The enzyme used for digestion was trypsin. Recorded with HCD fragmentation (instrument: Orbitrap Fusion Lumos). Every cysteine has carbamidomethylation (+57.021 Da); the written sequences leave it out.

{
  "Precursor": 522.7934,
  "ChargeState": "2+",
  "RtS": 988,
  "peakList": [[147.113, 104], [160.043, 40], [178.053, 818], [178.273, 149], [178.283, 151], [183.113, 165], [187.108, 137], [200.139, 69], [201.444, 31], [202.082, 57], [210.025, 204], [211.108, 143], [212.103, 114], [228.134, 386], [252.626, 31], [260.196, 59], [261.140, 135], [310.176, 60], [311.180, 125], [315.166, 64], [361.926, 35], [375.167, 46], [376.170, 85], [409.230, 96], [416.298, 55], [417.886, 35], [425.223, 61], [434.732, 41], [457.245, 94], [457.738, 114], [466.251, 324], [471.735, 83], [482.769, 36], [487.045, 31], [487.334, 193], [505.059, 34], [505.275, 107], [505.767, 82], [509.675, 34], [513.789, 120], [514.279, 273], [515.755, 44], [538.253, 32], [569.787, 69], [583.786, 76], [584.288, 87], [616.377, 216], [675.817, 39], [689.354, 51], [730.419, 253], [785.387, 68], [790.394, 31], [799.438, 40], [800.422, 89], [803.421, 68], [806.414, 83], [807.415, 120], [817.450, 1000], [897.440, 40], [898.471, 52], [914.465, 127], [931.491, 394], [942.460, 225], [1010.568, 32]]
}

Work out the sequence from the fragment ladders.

Precursor at m/z 522.7934 and 2+, hence neutral mass 1043.572 Da.

y ions read from the C-terminal end; the starting point is water plus a proton (19.018):
y1 147.113: +128.095 = K
y2 260.196: +113.083 = L/I
y3 416.298: +156.102 = R
y4 487.334: +71.036 = A
y5 616.377: +129.043 = E
y6 730.419: +114.042 = N
y7 817.450: +87.031 = S
y8 931.491: +114.041 = N
From: last y ion; to: whole peptide (MH+); difference: 113.09 = L/I

Starting from a proton (1.007), the b series reads from the N-terminus:
b2 228.134: +227.127 = a gap that fits A + R, or L/I + N, or Q + V (order open)
b3 315.166: +87.032 = S
b? 785.387: +470.221 = unidentified residues
b? 898.471: +113.084 = L/I
(MH+ - H2O) less the final b ion: 128.10 = K

Assigned peptide LNSNEARLK, theoretical mass 1043.572 Da. The steps do not tell L from I, so the letters chosen there are not shown by the ladders.

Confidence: confident
Marked peaks:
| m/z | ion |
|---|---|
| 147.11 | y(1) |
| 200.14 | a(2) |
| 202.08 | internal-NS |
| 211.11 | b(2)-NH3 |
| 228.13 | b(2) |
| 260.20 | y(2) |
| 315.17 | b(3) |
| 409.23 | y(7)++ |
| 416.30 | y(3) |
| 457.25 | y(8)-H2O++ |
| 457.74 | y(8)-NH3++ |
| 466.25 | y(8)++ |
| 487.33 | y(4) |
| 513.79 | prec-H2O++ |
| 514.28 | prec-NH3++ |
| 616.38 | y(5) |
| 730.42 | y(6) |
| 785.39 | b(7) |
| 799.44 | y(7)-H2O |
| 800.42 | y(7)-NH3 |
| 817.45 | y(7) |
| 898.47 | b(8) |
| 914.47 | y(8)-NH3 |
| 931.49 | y(8) |